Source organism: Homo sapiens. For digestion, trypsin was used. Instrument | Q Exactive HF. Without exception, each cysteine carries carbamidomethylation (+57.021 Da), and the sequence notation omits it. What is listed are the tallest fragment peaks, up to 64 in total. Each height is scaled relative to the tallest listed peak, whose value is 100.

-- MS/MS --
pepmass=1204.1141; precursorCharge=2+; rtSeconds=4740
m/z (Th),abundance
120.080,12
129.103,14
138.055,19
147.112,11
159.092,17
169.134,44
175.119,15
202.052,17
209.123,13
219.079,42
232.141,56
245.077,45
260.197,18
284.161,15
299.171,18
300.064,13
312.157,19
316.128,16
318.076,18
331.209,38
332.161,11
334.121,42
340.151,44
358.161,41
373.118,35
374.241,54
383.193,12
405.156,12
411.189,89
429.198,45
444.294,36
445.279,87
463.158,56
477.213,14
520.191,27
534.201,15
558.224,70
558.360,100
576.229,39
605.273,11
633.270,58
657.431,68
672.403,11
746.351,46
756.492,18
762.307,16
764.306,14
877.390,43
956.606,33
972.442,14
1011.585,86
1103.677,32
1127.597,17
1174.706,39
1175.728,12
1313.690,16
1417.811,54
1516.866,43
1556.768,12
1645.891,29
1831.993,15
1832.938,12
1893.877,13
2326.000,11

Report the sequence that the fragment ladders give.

Precursor m/z 1204.1141, charge 2+, neutral mass 2406.214 Da.

y series from the C-terminal end, starting value H2O + H+ (19.018):
y1 147.112: +128.094 = K
y2 260.197: +113.085 = L/I
y3 374.241: +114.044 = N
y4 445.279: +71.038 = A
y5 558.360: +113.081 = L/I
y6 657.431: +99.071 = V
y7 756.492: +99.061 = V
y9 956.606: +200.114 = possibly L/I + S, or T + V (order not shown)
y10 1103.677: +147.071 = F
y11 1174.706: +71.029 = A
y13 1417.811: +243.105 = possibly D + K, or D + Q, or E + N, or G + W (order not shown)
y14 1516.866: +99.055 = V
y15 1645.891: +129.025 = E
Gap from the last y ion to MH+: 761.33 = an open gap

b series | from N-terminus | start H+ (1.007):
b2 245.077: +244.070 = possibly D + E, or M(+15.99) + P (order not shown)
b3 358.161: +113.084 = L/I
b4 429.198: +71.037 = A
b5 576.229: +147.031 = M(+15.99)
b6 762.307: +186.078 = W

Reading, N- to C-terminus: <gap 244.070>LAM[Oxidation]WEV<gap 243.105>AF<gap 200.114>VVLANLK (unresolved stretches are given as masses). L is written for L/I.

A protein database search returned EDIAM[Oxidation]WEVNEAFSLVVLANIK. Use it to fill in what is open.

244.070 = ED (calculated 244.070)
243.105 = NE (calculated 243.086)
200.114 = SL (calculated 200.116)
Its calculated mass is 2406.214 Da, and the precursor gives 2406.214.

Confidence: 0.99
Labelled peaks: {"147.112": "y1", "260.197": "y2", "374.241": "y3", "445.279": "y4", "558.360": "y5", "657.431": "y6", "756.492": "y7", "956.606": "y9", "1103.677": "y10", "1174.706": "y11", "1417.811": "y13", "1516.866": "y14", "1645.891": "y15", "1831.993": "y16", "245.077": "b2", "358.161": "b3", "429.198": "b4", "576.229": "b5", "762.307": "b6", "129.103": "y1-18", "340.151": "b3-18", "411.189": "b4-18", "558.224": "b5-18", "219.079": "int. AM[Oxidation]", "299.171": "int. LAN", "316.128": "int. WE", "332.161": "int. IAM[Oxidation]", "334.121": "int. M[Oxidation]W", "405.156": "int. AM[Oxidation]W", "534.201": "int. AM[Oxidation]WE", "120.080": "immonium F", "159.092": "immonium W"}